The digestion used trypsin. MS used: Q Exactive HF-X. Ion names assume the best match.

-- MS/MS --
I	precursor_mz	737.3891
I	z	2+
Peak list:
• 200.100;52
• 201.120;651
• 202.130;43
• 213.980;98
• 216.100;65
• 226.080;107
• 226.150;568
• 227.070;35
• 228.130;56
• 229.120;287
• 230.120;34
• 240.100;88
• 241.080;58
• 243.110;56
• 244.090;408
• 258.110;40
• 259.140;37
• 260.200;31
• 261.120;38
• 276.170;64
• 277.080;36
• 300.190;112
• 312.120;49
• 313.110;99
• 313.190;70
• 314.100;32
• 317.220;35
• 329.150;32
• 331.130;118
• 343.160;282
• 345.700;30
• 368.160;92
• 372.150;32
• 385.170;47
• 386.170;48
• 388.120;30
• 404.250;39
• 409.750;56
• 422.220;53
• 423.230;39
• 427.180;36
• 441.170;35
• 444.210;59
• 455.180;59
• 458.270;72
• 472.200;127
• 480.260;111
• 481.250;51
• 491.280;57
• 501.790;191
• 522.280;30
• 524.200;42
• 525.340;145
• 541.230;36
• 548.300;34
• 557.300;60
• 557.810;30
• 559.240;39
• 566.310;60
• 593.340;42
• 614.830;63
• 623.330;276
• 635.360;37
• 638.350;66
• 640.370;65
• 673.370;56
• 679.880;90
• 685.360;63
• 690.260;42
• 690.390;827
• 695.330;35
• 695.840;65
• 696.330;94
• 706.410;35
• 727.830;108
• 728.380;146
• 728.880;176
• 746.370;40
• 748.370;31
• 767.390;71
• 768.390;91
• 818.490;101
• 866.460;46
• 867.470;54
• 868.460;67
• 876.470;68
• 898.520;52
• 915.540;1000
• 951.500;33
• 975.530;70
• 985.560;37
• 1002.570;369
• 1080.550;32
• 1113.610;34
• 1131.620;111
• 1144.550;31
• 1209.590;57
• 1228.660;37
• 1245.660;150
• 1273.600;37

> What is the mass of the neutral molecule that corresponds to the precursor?
Evaluating 2 × (m/z − 1.00728) gives 1472.764 Da.

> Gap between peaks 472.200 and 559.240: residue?
Observed difference: 87.040. Matching residue: serine (S). Residue mass: 87.032.

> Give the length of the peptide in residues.
13 amino acid residues.

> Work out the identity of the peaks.
276.170,y2
423.230,y3
480.260,y4
593.340,y5
690.390,y6
345.700,y6++
818.490,y7
409.750,y7++
915.540,y8
458.270,y8++
1002.570,y9
501.790,y9++
1131.620,y10
566.310,y10++
1245.660,y11
623.330,y11++
679.880,y12++
229.120,b2
343.160,b3
472.200,b4
559.240,b5
259.140,y2-NH3
673.370,y6-NH3
898.520,y8-NH3
985.560,y9-NH3
1113.610,y10-H2O
557.300,y10-H2O++
614.830,y11-NH3++
455.180,b4-NH3
541.230,b5-H2O
201.120,a2
444.210,a4
728.380,parent-H2O++
728.880,parent-NH3++

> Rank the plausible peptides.
DINESPKPLGFTR
ID confidence: near certain, 99%
Other candidates: none in contention

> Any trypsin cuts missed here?
None were missed.

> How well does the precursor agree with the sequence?
Referenced to the computed m/z of 737.3884, the error is +0.9 ppm.

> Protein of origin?
Cytochrome P450 2A1 (Cyp2a1, P11711), residues 468 to 480.